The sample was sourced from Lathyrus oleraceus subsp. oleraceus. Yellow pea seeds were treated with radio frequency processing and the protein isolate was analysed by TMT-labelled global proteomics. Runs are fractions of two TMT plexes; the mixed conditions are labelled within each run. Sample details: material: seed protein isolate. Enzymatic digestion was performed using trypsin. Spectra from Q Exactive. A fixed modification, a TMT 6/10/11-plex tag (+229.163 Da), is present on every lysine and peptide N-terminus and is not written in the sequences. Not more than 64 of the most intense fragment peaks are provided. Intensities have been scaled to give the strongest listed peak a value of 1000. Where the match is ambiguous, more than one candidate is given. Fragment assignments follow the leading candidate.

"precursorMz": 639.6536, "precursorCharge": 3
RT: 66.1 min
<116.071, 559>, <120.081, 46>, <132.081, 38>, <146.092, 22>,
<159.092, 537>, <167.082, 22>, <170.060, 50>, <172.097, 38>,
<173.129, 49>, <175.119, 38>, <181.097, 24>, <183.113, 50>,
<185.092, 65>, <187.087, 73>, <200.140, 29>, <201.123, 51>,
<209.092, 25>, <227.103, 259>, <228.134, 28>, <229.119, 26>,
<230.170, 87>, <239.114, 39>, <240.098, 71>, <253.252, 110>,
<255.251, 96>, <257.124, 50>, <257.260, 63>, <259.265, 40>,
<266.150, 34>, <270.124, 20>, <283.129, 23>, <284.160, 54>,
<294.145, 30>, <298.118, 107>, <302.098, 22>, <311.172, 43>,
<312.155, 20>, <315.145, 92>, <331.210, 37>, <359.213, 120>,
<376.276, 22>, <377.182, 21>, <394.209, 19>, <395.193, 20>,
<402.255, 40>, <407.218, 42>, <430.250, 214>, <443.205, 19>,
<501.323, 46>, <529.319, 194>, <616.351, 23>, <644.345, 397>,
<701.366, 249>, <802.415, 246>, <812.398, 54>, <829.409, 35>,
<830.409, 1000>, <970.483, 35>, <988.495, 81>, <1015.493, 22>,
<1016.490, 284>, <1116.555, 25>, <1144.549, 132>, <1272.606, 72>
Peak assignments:
- 116.07: y1 +P
- 359.21: b1 +E
- 430.25: b2 +A
- 529.32: b3 +V
- 644.35: b4 +D
- 701.37: b5 +G
- 830.41: b6 +E
- 1016.49: b7 +W
- 1144.55: b8 +Q
- 1272.61: b9 +Q
- 227.10: y2-H2O
- 812.40: b6-H2O
- 402.26: a2
- 501.32: a3
- 616.35: a4
- 802.42: a6
- 988.50: a7
- 1116.56: a8
- 173.13: internal VT-CO
- 183.11: internal VT-H2O
- 200.14: internal QV-CO
- 201.12: internal VT
- 228.13: internal QV
- 229.12: internal VE
- 257.12: internal QQ
- 302.10: internal DGE
- 315.15: internal WQ
- 443.21: internal WQQ
- 159.09: W immonium
- 230.17: cleaved tag
First choice: EAVDGEWQQVTTVEP - confident, 99%
Molecular formula: C81[13C]4H130N19[15N]O30; Mass error: +1.2 ppm; Share of listed intensity explained: 78%; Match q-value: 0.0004; Measured neutral mass: 1915.939 Da